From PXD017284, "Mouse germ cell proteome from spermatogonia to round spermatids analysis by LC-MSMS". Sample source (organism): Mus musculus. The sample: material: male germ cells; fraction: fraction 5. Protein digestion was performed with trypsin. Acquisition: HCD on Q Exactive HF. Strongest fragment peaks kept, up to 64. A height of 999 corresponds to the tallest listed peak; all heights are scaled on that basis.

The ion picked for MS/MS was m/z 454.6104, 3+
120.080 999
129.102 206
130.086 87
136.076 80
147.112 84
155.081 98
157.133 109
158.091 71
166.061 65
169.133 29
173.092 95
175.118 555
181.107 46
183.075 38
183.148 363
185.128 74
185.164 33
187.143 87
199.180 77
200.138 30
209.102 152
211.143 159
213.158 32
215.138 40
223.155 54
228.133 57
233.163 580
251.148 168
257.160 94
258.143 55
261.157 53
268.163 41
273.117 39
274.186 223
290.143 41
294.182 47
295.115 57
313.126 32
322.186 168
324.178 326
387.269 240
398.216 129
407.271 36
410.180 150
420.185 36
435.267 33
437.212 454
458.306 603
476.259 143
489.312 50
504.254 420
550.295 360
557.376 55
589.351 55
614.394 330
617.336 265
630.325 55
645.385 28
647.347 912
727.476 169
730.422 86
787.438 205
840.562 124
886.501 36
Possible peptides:
  EAIAHLLGVALVR, high, 99%
PTMs: none
Calculated monoisotopic mass: 1360.8191 Da
Error: -7.1 ppm
Cleavages seen: 9 of 12
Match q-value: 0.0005
Protein match: Condensin complex subunit 1 (Ncapd2, Q8K2Z4)
Order not shown by the fragments: E1-A4
Matched peaks: 458.306 = y4, 175.118 = y1, 504.254 = b5-H2O, 614.394 = y6, 617.336 = b6-H2O, 387.269 = y3, 274.186 = y2, 787.438 = b8-H2O, 727.476 = y7, 322.186 = int IAH, 840.562 = y8, 173.092 = a2, 257.160 = y2-NH3, 730.422 = b7-H2O, 158.091 = y1-NH3, 228.133 = int GVA, 557.376 = y5, 489.312 = y9++, 183.075 = b2-H2O, 886.501 = b9-H2O, 435.267 = int IAHL